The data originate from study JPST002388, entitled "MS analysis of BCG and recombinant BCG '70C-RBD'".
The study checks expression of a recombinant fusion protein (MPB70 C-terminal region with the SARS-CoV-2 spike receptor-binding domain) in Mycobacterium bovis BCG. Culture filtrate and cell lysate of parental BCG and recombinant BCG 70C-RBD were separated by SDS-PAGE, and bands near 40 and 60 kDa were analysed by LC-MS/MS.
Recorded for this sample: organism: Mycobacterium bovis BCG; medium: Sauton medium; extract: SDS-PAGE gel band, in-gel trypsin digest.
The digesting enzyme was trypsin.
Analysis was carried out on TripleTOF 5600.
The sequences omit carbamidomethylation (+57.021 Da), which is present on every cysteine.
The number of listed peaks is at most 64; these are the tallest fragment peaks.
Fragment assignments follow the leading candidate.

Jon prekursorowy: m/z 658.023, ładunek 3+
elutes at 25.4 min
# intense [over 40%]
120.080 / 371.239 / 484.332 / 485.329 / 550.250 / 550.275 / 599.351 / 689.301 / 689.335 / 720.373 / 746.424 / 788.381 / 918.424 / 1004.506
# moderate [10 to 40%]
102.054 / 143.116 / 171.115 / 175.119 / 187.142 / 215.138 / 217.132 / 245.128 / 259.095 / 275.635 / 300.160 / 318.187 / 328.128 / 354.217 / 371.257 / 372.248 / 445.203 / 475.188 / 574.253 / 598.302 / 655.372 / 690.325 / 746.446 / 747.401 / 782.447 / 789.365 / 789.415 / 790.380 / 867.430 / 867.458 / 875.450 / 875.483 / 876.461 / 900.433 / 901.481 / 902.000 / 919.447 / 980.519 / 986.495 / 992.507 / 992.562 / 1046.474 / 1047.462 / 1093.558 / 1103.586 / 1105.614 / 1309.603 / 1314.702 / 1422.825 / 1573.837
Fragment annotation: y1 (175.119); y4 (550.250); y4++ (275.635); y6 (720.373); y7 (867.430); y8 (980.519); y13 (1573.837); y15++ (901.481); b2 (171.115); b3 (300.160); b9 (992.562); b10 (1105.614); b12++ (655.372); b13 (1422.825); y11-NH3 (1314.702); a2 (143.116); int LFG (318.187); immonium E (102.054); immonium F (120.080)
Candidate peptides:
- GLEVIETHLLFGIPYDR (99%)
Modifications: none | Theoretical neutral mass: 1971.0466 Da | Bonds covered: 9 of 16 | Order taken from the database: G1-L2, I5-L9, P14-D16